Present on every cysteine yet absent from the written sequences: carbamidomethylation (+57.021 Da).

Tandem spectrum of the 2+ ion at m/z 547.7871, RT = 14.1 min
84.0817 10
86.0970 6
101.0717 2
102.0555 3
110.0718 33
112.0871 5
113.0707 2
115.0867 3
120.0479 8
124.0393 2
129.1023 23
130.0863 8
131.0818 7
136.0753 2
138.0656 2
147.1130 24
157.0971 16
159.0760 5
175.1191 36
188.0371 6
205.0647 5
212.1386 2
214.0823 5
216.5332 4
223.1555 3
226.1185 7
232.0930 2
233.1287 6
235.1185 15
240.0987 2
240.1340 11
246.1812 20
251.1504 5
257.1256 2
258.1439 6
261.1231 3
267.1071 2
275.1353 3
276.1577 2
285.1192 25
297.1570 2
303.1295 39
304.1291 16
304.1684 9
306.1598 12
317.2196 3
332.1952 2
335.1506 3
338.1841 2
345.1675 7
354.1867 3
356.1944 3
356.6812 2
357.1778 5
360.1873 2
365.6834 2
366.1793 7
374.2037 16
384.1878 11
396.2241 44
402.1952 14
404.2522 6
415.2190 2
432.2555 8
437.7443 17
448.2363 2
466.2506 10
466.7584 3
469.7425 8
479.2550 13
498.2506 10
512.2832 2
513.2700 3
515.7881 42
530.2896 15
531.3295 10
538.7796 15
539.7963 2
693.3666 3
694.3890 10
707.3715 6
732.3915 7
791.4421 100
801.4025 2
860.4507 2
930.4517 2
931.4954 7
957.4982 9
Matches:
1) VGM(ox)PYVKER, 0.99
Mods: oxidation on M3; Theoretical neutral mass: 1093.5590 Da; Share of listed intensity explained: 47%; Protein match: Small ribosomal subunit protein uS2 (rpsB, Q0RDQ4); Organism: Frankia alni; Measured neutral mass: 1093.560 Da; Order taken from the database: K7-E8
Peak labels:
* 791.4421 = y6
* 396.2241 = y6^2
* 515.7881 = precursor-CH4SO^2
* 175.1191 = y1
* 129.1023 = a2
* 437.7443 = y7-CH4SO^2
* 157.0971 = b2
* 304.1291 = b3
* 538.7796 = precursor-H2O^2
* 240.1340 = b3-CH4SO
* 694.3890 = y5
* 466.2506 = y8-CH4SO^2
* 531.3295 = y4
* 84.0817 = imm(K-NH3)
* 498.2506 = y8^2
* 469.7425 = y7^2
* 432.2555 = y3
* 931.4954 = y8-CH4SO
* 112.0871 = imm(R-NH3)
* 102.0555 = imm(E)
* 136.0753 = imm(Y)

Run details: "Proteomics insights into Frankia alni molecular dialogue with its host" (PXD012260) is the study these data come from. The sample is from Frankia alni ACN14a. Proteolysis: trypsin. The spectra were recorded on Q Exactive.